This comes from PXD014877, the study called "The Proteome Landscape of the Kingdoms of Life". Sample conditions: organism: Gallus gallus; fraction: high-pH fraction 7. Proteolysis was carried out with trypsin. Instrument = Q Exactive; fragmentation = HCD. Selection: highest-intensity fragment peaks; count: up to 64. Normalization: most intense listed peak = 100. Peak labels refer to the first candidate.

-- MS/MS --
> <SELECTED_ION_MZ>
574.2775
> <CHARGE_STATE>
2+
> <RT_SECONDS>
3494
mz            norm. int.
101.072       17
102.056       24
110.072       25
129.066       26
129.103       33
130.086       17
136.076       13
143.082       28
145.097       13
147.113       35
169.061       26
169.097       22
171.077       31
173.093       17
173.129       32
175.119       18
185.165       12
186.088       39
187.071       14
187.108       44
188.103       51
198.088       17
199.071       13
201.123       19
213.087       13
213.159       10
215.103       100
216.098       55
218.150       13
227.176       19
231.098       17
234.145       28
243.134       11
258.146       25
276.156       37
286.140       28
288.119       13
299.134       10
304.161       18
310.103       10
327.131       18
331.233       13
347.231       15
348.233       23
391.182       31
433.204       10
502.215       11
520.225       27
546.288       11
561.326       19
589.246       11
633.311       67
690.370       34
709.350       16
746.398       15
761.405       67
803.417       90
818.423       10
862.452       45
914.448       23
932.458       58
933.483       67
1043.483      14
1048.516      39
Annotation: y1+ (147.113), y2+ (276.156), y3+ (391.182), y4+ (520.225), y5+ (633.311), y6+ (746.398), y7+ (803.417), y8+ (932.458), b2+ (216.098), y1-H2O+ (129.103), y1-NH3+ (130.086), y2-H2O+ (258.146), y4-H2O+ (502.215), y8-H2O+ (914.448), b2-H2O+ (198.088), b2-NH3+ (199.071), b3-H2O+ (327.131), a2+ (188.103), int. TEG (288.119), E immonium (102.056)
First choice: NTEGILEDEK
Posterior probability: 0.99
Competing matches: -
Modified residues: none | Molecular formula: C47H78N12O21 | Calculated monoisotopic mass: 1146.5404 Da | Mass error: -0.0 ppm | Matched intensity: 38% | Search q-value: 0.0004 | Observed mass: 1146.540 Da
Looks chimeric with: VDATAETELAK, 2+, precursor 574.30. Ions: b2+ (215.103), y2+ (218.150), b3+ (286.140), y3+ (331.233), y5+ (561.326), y6+ (690.370), y7+ (761.405), y8+ (862.452), y10+ (1048.516)